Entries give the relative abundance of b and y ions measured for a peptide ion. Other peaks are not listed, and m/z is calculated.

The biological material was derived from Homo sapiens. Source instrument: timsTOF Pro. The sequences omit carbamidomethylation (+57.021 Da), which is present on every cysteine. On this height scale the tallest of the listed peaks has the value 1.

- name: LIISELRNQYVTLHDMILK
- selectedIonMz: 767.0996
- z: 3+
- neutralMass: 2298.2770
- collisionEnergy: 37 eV
1. 227.175 <0.921> b2
2. 378.707 <0.763> y6(2+)
3. 504.321 <0.737> y4
4. 534.314 <1.000> b9(2+)
5. 619.348 <0.631> y5
6. 756.407 <0.307> y6
7. 872.482 <0.737> y14(2+)
8. 898.489 <0.597> b15(2+)
9. 937.004 <0.851> y15(2+)
10. 964.009 <0.702> b16(2+)
11. 970.539 <0.526> y8
12. 980.520 <0.640> y16(2+)
13. 1020.551 <0.938> b17(2+)
14. 1037.062 <0.912> y17(2+)
15. 1067.621 <0.088> b9
16. 1069.607 <0.562> y9
END

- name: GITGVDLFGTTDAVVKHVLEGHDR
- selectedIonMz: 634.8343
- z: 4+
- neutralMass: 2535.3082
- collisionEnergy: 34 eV
1. 427.205 <0.371> y3
2. 481.744 <1.000> y8(2+)
3. 484.226 <0.439> y4
4. 543.277 <0.742> b6
5. 545.791 <0.803> y9(2+)
6. 595.325 <0.644> y10(2+)
7. 613.269 <0.402> y5
8. 644.860 <0.500> y11(2+)
9. 680.378 <0.576> y12(2+)
10. 726.353 <0.538> y6
11. 737.892 <0.674> y13(2+)
12. 788.416 <0.758> y14(2+)
13. 825.421 <0.599> y7
14. 867.450 <0.879> y16(2+)
15. 940.984 <0.553> y17(2+)
16. 962.480 <0.439> y8
17. 962.531 <0.485> b19(2+)
18. 1055.040 <0.576> y19(2+)
19. 1055.563 <0.856> b21(2+)
20. 1090.575 <0.424> y9
21. 1189.644 <0.508> y10
22. 1288.712 <0.273> y11
END

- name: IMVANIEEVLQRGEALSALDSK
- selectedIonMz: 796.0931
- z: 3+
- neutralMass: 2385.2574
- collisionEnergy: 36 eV
1. 245.132 <1.000> b2
2. 344.200 <0.543> b3
3. 415.237 <0.448> b4
4. 462.256 <0.957> y4
5. 529.280 <0.604> b5
6. 533.293 <0.586> y5
7. 573.809 <0.715> y11(2+)
8. 642.364 <0.715> b6
9. 694.381 <0.543> y13(2+)
10. 733.409 <0.767> y7
11. 743.915 <0.939> y14(2+)
12. 771.407 <0.785> b7
13. 791.917 <0.836> b14(2+)
14. 808.436 <0.793> y15(2+)
15. 827.435 <0.474> b15(2+)
16. 872.957 <0.802> y16(2+)
17. 929.499 <0.767> y17(2+)
18. 933.489 <0.698> y9
19. 986.521 <0.776> y18(2+)
20. 990.510 <0.664> y10
21. 999.518 <0.293> b9
22. 1022.039 <0.854> y19(2+)
23. 1071.574 <0.888> y20(2+)
24. 1137.094 <0.983> y21(2+)
25. 1146.611 <0.474> y11
END

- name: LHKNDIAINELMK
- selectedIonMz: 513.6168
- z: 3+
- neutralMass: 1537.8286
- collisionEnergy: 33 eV
1. 278.153 <0.062> y2
2. 391.237 <0.370> y3
3. 520.280 <0.404> y4
4. 608.315 <0.760> b5
5. 634.323 <1.000> y5
6. 721.399 <0.322> b6
7. 747.407 <0.568> y6
8. 792.436 <0.301> b7
9. 818.444 <0.671> y7
10. 931.528 <0.370> y8
END

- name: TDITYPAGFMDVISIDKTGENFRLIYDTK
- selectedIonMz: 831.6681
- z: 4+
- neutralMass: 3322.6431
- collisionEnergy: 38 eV
1. 330.166 <0.753> b3
2. 431.214 <0.623> b4
3. 526.251 <0.355> y4
4. 594.277 <0.696> b5
5. 639.335 <0.297> y5
6. 850.436 <0.717> y14(2+)
7. 906.978 <0.761> y15(2+)
8. 908.520 <0.341> y7
9. 950.494 <0.398> y16(2+)
10. 1007.036 <0.565> y17(2+)
11. 1114.084 <0.710> y19(2+)
12. 1179.604 <0.319> y20(2+)
13. 1253.138 <0.732> y21(2+)
14. 1281.649 <0.486> y22(2+)
15. 1317.168 <1.000> y23(2+)
END

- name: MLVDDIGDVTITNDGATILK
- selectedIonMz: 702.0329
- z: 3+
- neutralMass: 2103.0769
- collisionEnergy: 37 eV
1. 260.197 <0.463> y2
2. 344.200 <0.329> b3
3. 373.281 <0.604> y3
4. 474.329 <1.000> y4
5. 574.254 <0.708> b5
6. 602.387 <0.744> y6
7. 687.338 <0.396> b6
8. 717.414 <0.354> y7
9. 744.360 <0.402> b7
10. 831.457 <0.573> y8
11. 859.387 <0.366> b8
12. 932.505 <0.604> y9
13. 958.455 <0.061> b9
14. 1045.589 <0.530> y10
15. 1059.503 <0.232> b10
16. 1146.636 <0.579> y11
END

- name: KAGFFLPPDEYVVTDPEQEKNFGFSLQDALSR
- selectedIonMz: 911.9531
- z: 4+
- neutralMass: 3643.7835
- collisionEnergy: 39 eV
1. 381.221 <0.228> b7(2+)
2. 445.241 <0.581> y8(2+)
3. 446.272 <0.221> y4
4. 551.298 <0.302> b5
5. 551.782 <0.809> b10(2+)
6. 561.299 <0.412> y5
7. 620.820 <0.757> y11(2+)
8. 633.314 <0.515> b11(2+)
9. 664.382 <0.610> b6
10. 682.848 <0.478> b12(2+)
11. 689.358 <0.588> y6
12. 732.382 <0.735> b13(2+)
13. 782.906 <0.735> b14(2+)
14. 802.442 <0.596> y7
15. 858.487 <0.750> b8
16. 889.474 <0.485> y8
17. 973.514 <0.346> b9
18. 983.487 <1.000> y17(2+)
19. 1036.542 <0.250> y9
20. 1041.000 <0.368> y18(2+)
21. 1091.524 <0.779> y19(2+)
22. 1093.564 <0.529> y10
23. 1102.557 <0.250> b10
24. 1141.058 <0.566> y20(2+)
25. 1190.593 <0.551> y21(2+)
26. 1203.087 <0.691> b21(2+)
27. 1240.632 <0.331> y11
28. 1265.620 <0.302> b11
29. 1364.688 <0.346> b12
END

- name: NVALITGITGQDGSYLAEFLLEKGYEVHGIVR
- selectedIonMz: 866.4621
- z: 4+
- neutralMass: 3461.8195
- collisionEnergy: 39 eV
1. 285.156 <0.754> b3
2. 398.240 <0.660> b4
3. 444.293 <0.225> y4
4. 511.324 <0.257> b5
5. 579.325 <0.403> y10(2+)
6. 581.352 <0.387> y5
7. 612.372 <0.858> b6
8. 669.393 <0.424> b7
9. 680.420 <0.283> y6
10. 782.477 <0.152> b8
11. 809.463 <0.304> y7
12. 830.464 <0.403> y14(2+)
13. 883.525 <0.131> b9
14. 894.986 <1.000> y15(2+)
15. 930.504 <0.508> y16(2+)
16. 972.526 <0.236> y8
17. 987.046 <0.372> y17(2+)
18. 1029.548 <0.257> y9
19. 1140.605 <0.519> y20(2+)
20. 1157.643 <0.382> y10
21. 1198.118 <0.419> y21(2+)
22. 1286.685 <0.272> y11
23. 1290.658 <0.262> y23(2+)
24. 1341.182 <0.304> y24(2+)
END